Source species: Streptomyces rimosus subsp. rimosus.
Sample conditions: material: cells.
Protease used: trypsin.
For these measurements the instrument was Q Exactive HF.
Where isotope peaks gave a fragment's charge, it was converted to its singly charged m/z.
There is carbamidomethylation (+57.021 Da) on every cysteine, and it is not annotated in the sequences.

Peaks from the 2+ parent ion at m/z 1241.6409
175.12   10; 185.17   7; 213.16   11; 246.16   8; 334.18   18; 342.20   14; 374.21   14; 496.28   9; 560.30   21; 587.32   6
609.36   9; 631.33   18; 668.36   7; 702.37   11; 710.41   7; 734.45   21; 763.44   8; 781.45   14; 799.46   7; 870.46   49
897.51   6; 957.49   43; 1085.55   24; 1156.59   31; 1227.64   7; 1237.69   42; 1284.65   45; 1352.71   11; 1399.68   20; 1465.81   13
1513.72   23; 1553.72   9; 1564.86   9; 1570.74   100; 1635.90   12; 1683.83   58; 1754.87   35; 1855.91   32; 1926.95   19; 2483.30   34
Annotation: 175.12: y1, 246.16: y2, 374.21: y3, 560.30: y4, 631.33: y5, 702.37: y6, 870.46: y8, 957.49: y9, 1085.55: y10, 1156.59: y11, 1227.64: y12, 1284.65: y13, 1399.68: y14, 1513.72: y15, 1570.74: y16, 1683.83: y17, 1754.87: y18, 1855.91: y19, 1926.95: y20, 213.16: b2, 342.20: b3, 799.46: b8, 1553.72: y16-17, 609.36: b6-18, 710.41: b7-18, 781.45: b8-18, 185.17: a2
Proposed peptide: VLELTATALGNDGAAQSPAAAWQAR, 0.99
Modifications: none
Calculated mass: 2481.2612 Da
Backbone bonds with an ion: 21 of 24
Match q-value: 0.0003
Observed mass: 2481.267 Da
Residues whose order the peaks leave open: V1-L2, L4-T5, P18-A19